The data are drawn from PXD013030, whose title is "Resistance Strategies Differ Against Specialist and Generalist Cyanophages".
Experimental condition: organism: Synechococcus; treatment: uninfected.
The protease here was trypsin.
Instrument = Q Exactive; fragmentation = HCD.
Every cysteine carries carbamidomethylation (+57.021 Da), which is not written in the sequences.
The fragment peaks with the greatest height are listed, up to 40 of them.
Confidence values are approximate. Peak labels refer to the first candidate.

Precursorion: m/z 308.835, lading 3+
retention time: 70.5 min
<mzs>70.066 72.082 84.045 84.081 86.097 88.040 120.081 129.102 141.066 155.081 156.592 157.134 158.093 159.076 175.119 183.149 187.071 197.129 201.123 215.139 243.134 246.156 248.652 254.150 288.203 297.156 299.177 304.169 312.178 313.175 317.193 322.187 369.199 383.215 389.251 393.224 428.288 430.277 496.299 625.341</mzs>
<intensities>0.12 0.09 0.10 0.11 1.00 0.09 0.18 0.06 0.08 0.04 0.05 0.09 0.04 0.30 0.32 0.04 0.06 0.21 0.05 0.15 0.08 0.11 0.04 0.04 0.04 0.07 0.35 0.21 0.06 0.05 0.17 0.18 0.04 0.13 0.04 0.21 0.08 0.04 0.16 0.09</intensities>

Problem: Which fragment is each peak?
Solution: 175.119: y1 +R, 312.178: y2 +H, 156.592: y2^2+, 383.215: y3 +A, 496.299: y4 +L, 248.652: y4^2+, 625.341: y5 +E, 313.175: y5^2+, 187.071: b2 +DA, 158.093: y1-17, 304.169: y5-18^2+, 88.040: a1, 159.076: a2, 215.139: int(LE-28), 243.134: int(LE), 322.187: int(LAH), 84.045: Imm-E-18, 86.097: Imm-L/I

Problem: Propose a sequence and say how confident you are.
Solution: DALELAHR (almost certain, 99%)